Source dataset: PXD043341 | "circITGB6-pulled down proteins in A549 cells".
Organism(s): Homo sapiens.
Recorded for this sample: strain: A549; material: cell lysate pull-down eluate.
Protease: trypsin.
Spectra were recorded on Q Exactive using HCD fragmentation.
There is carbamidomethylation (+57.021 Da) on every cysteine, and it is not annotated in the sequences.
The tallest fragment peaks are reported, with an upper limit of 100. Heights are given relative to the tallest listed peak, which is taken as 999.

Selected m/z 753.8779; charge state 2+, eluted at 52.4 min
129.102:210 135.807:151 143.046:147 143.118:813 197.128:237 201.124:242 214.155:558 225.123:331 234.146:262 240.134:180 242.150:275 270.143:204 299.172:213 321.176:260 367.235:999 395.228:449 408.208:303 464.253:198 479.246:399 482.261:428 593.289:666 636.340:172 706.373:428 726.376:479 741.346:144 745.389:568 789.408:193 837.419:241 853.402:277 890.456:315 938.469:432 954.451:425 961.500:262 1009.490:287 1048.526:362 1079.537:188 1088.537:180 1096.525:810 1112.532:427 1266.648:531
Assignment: [Gln->pyro-Glu]-QLGISATM[Oxidation]LNASSSK, confident
Modifications: cyclisation to pyroglutamate on the N-terminus and oxidation on M8 | Explained intensity: 55% | Bonds covered: 11 of 14 | Protein: ATP-dependent DNA helicase Q1 (RECQL, P46063) | Species: Homo sapiens | Residues whose order the peaks leave open: Q1-L2, G3-I4, S14-K15
Explained peaks: a4 at 367.235, y6 at 593.289, b4 at 395.228, b5 at 482.261, y7 at 706.373, y11 at 1112.532, y9 at 954.451, y5 at 479.246, y11-CH4SO at 1048.526, b2 at 225.123, y9-CH4SO at 890.456, y4 at 408.208, y8 at 853.402, y2 at 234.146, y10-CH4SO at 961.500, y3 at 321.176, a2 at 197.128, int LNA at 299.172, y1-H2O at 129.102, b5-H2O at 464.253, y8-CH4SO at 789.408, b7-H2O at 636.340